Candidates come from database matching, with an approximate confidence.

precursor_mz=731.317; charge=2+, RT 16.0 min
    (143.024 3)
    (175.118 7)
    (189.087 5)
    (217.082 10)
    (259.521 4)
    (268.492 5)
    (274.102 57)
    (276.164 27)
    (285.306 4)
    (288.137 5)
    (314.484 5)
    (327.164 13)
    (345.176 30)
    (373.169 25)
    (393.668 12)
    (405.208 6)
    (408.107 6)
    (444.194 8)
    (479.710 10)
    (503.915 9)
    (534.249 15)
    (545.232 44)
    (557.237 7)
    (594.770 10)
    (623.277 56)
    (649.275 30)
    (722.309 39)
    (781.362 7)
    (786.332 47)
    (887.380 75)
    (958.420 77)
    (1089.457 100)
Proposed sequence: TDGVMATHDEETR
Confidence: 99%
Other candidates: none in contention
Chemical formula: C57H92N18O25S; Monoisotopic mass: 1460.6202 Da; Cleavages seen: 11 of 12; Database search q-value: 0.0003
Annotated peaks: 175.118 y1+, 189.087 a2+, 217.082 b2+, 274.102 b3+, 276.164 y2+, 288.137 int(GVM), 345.176 a4+, 373.169 b4+, 393.668 y6++, 405.208 y3+, 444.194 y7++, 479.710 y8++, 534.249 y4+, 545.232 y9++, 557.237 b6-H2O+, 594.770 y10++, 623.277 y11++, 649.275 y5+, 722.309 parent-H2O++, 786.332 y6+, 887.380 y7+, 958.420 y8+, 1089.457 y9+

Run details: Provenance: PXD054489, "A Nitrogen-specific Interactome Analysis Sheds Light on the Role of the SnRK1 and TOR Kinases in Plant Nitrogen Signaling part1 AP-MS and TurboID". This one is from Arabidopsis thaliana. Conditions of this sample: strain: PSB-D cell culture; material: cell suspension culture cells. Peptides were generated by digestion with trypsin. Mass spectrometer used: Q Exactive.